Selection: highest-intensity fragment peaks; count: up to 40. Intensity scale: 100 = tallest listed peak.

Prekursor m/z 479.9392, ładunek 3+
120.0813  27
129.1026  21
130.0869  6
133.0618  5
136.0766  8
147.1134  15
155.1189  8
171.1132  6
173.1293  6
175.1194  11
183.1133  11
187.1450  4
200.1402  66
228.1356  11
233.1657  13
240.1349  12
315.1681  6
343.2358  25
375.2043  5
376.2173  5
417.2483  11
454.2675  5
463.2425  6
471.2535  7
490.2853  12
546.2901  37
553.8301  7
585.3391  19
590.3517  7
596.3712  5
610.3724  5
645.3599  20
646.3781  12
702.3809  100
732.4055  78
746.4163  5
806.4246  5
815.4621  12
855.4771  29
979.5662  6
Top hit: VKGAYLSETLSAAK
Assignment confidence: very likely
Calculated mass: 1436.7875 Da; Explained intensity: 35%; Cleavages seen: 4 of 13; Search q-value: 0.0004; Organism: Acididesulfobacillus acetoxydans; Order not shown by the fragments: V1-L6, S7-E8, T9-L10, S11-A13
Peak labels:
147.1134 → y1
376.2173 → y4
590.3517 → y6
806.4246 → y8
129.1026 → y1-H2O
130.0869 → y1-NH3
200.1402 → y2-H2O
702.3809 → b7-NH3
136.0766 → immonium Y
Probable co-eluting peptide: GSLGVELER, 2+, precursor 480.26. Ions: y1 175.1194, b4 315.1681, y3 417.2483, y4 546.2901, y5 645.3599, y7 815.4621

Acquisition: The origin of the sample is Acididesulfobacillus acetoxydans. Recorded for this sample: strain: DSM 29876; material: cells; medium: anoxic basal medium with glycerol and yeast extract; time: mid-exponential phase; treatment: nitrate as electron acceptor (20 mM nitrate). Digested with trypsin. Measured on Orbitrap Exploris 480 (HCD).